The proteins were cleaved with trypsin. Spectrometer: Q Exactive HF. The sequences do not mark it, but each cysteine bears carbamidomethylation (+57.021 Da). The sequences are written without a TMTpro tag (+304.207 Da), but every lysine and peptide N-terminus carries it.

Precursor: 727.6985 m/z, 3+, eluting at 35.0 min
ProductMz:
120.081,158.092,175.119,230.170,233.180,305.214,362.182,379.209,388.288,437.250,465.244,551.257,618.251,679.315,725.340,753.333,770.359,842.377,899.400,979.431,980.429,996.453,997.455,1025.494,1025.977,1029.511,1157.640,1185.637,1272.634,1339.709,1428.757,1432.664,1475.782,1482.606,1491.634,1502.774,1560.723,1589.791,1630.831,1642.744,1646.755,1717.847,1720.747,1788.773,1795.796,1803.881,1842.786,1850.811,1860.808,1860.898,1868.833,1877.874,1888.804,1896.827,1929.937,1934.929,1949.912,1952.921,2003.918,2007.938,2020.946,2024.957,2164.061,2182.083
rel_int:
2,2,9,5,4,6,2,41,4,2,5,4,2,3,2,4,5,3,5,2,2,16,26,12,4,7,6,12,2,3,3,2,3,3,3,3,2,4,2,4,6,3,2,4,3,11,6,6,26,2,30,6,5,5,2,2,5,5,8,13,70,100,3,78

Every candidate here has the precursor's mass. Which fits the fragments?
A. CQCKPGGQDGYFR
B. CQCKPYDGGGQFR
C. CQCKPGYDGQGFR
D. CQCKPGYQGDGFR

CQCKPGYQGDGFR, listed as D.

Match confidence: 99%
Marked peaks: 120.081 = imm F | 158.092 = y1-NH3 | 175.119 = y1 | 305.214 = intact tag | 362.182 = y3-NH3 | 379.209 = y3 | 437.250 = a1 | 465.244 = b1 | 551.257 = y5 | 679.315 = y6 | 725.340 = a3 | 753.333 = b3 | 842.377 = y7 | 899.400 = y8 | 979.431 = y9-NH3 | 996.453 = y9 | 1157.640 = a4 | 1185.637 = b4 | 1339.709 = b6 | 1428.757 = y10 | 1502.774 = b7 | 1630.831 = b8